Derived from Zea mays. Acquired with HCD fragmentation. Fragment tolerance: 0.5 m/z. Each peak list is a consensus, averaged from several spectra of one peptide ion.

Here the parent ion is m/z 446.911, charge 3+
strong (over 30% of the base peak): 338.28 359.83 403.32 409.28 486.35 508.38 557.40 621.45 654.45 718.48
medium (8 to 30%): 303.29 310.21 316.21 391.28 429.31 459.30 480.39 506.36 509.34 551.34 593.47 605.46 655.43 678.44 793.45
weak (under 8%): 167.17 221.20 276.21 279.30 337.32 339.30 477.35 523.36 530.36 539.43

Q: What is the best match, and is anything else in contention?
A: VTHAVLPAM[Oxidation]VER, probability 98%

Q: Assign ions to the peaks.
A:
| m/z | ion |
|---|---|
| 310.21 | a3 |
| 338.28 | b3 |
| 359.83 | y6++ or b7++ |
| 391.28 | b4-H2O |
| 403.32 | y3 |
| 409.28 | b4 |
| 480.39 | a5 |
| 508.38 | b5 |
| 509.34 | b5 iso1 |
| 621.45 | y5 or b6 |
| 718.48 | y6 or b7 |

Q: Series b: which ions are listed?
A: b3, b4 and b5.